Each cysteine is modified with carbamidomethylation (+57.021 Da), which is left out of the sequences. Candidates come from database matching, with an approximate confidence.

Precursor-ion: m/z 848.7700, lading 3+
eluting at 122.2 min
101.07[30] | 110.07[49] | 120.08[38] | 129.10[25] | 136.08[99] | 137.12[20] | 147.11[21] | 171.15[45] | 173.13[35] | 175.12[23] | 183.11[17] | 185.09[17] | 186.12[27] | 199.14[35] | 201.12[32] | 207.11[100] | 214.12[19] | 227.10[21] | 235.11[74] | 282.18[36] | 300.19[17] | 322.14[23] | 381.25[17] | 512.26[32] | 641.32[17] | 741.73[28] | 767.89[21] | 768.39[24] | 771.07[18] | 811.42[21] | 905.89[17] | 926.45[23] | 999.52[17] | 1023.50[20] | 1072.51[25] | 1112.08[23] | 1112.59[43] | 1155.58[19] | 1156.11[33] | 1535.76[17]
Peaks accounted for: y1 +K at 147.11, y5 at 641.32, y7 +AV at 811.42, y8 +N[+0.9840] at 926.45, y9 +P at 1023.50, y9^2+ at 512.26, y14^2+ at 767.89, y20^2+ at 1112.08, b2 +AY at 235.11, b3 +S at 322.14, y1-H2O at 129.10, a2 at 207.11, int SP at 185.09, int PE at 227.10, imm. H at 110.07, imm. Y at 136.08, y14^2+ 13C at 768.39, y20^2+ 13C at 1112.59
Sequence: AYSPELIVHPVLDSPN[+0.9840]AVHEVEK
Estimated probability: 0.90
Next best: none close
PTMs: deamidation on N16
Formula: C115H178N28O37
Error: -1.0 ppm
Organism: Homo sapiens
Neutral mass: 2543.288 Da
Order not shown by the fragments: A1-Y2, P4-H9, P10-S14, A17-V18, H19-E22

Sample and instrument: The sample originates from Homo sapiens. Recorded for this sample: material: prostate tissue, formalin-fixed paraffin-embedded; method: Super-SILAC spike-in standard, SAX fractionation, Q Exactive; extract: whole cell protein extract, FASP digest. Proteins were proteolysed with trypsin. Fragmentation = HCD.